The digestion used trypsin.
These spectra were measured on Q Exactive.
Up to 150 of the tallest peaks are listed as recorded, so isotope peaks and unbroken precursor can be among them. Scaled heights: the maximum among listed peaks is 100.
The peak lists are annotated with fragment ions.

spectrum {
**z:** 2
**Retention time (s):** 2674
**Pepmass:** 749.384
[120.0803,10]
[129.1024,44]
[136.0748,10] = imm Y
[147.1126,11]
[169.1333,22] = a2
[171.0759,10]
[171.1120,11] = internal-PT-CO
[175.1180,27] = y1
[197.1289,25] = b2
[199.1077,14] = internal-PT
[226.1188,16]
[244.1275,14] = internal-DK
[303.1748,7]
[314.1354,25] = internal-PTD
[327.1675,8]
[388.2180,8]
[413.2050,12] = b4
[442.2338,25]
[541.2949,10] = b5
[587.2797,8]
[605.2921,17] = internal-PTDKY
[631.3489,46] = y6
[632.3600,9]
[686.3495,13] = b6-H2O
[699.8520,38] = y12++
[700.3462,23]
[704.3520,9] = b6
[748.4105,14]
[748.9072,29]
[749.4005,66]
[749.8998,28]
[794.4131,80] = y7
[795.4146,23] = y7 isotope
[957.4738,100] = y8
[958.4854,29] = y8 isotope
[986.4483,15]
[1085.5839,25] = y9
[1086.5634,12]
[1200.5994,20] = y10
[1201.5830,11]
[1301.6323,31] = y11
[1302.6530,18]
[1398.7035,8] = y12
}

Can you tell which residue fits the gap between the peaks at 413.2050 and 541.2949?
The spacing comes out at 128.0899. That corresponds to lysine (K), residue mass 128.0950.

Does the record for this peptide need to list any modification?
No modification to report.

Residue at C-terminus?
Arginine, i.e. R.

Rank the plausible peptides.
VPTDKYYGAQTVR
Confidence: 99%